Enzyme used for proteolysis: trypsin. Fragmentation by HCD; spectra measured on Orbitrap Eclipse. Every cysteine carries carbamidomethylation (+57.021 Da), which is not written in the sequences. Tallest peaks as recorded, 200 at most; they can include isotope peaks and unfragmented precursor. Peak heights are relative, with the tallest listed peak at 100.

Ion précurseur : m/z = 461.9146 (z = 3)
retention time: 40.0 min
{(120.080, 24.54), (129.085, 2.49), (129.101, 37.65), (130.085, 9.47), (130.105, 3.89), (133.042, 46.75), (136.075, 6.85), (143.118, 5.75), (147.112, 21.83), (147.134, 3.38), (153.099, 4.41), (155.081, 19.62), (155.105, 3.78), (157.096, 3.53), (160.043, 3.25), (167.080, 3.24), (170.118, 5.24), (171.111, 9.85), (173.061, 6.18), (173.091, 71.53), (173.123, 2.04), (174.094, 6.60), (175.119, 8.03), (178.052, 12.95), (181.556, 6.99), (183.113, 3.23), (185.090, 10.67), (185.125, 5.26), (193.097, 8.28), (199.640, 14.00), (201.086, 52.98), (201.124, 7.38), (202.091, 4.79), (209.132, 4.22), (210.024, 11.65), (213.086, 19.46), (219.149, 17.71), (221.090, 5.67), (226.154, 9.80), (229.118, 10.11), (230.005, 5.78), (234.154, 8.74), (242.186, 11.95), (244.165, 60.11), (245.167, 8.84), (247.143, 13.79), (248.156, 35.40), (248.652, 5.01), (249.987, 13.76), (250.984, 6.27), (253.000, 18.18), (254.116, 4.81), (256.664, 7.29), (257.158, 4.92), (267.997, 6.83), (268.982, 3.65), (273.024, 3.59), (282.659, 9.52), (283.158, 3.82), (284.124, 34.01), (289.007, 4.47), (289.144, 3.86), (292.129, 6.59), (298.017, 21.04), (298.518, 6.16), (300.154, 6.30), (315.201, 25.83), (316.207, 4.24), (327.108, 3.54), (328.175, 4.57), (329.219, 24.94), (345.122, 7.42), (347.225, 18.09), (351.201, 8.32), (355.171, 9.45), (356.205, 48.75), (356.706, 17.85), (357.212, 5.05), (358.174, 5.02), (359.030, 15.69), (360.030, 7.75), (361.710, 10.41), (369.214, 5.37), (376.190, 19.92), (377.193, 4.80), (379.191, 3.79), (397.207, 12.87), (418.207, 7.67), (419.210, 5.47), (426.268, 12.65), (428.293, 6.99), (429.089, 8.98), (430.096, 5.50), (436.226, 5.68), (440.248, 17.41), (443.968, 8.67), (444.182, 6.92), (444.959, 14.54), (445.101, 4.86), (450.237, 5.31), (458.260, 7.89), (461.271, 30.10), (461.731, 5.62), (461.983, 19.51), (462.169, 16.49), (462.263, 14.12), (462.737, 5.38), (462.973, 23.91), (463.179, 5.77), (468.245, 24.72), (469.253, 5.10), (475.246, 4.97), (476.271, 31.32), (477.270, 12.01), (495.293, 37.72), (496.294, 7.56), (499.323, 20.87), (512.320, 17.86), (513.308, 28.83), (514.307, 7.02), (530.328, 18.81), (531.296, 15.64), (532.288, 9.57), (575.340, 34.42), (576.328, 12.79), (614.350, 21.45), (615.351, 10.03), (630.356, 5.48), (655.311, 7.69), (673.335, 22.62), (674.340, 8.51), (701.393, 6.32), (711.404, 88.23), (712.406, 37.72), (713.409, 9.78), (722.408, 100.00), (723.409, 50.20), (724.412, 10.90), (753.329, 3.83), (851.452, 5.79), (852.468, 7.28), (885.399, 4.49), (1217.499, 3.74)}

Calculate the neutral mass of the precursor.
In daltons, 1382.722, from (m/z − 1.00728) × 3.

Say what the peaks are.
147.112 is y1, 244.165 is y2, 315.201 is y3, 428.293 is y4, 499.323 is y5, 614.350 is y6, 711.404 is y7, 356.205 is y7++, 436.226 is y8++, 242.186 is b2, 329.219 is b3, 426.268 is b4, 513.308 is b5, 257.158 is b5++, 673.335 is b6, 885.399 is b8, 129.101 is y1-H2O, 130.085 is y1-NH3, 226.154 is y2-H2O, 495.293 is b5-H2O, 655.311 is b6-H2O, 284.124 is internal-PDA, 300.154 is internal-DAL, 345.122 is internal-PSC, 397.207 is internal-PDAL, 468.245 is internal-PDALA, 133.042 is imm. C(cam), 130.105 is y1-H2O isotope, 245.167 is y2 isotope, 316.207 is y3 isotope, 356.706 is y7++ isotope, 496.294 is b5-H2O isotope, 514.307 is b5 isotope, 615.351 is y6 isotope, 674.340 is b6 isotope, 712.406 is y7 isotope, 713.409 is y7 2nd isotope

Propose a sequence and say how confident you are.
{"KLSPSCPDALAPK": "99%"}

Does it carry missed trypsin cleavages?
Missed cleavage count: 1; located after K1.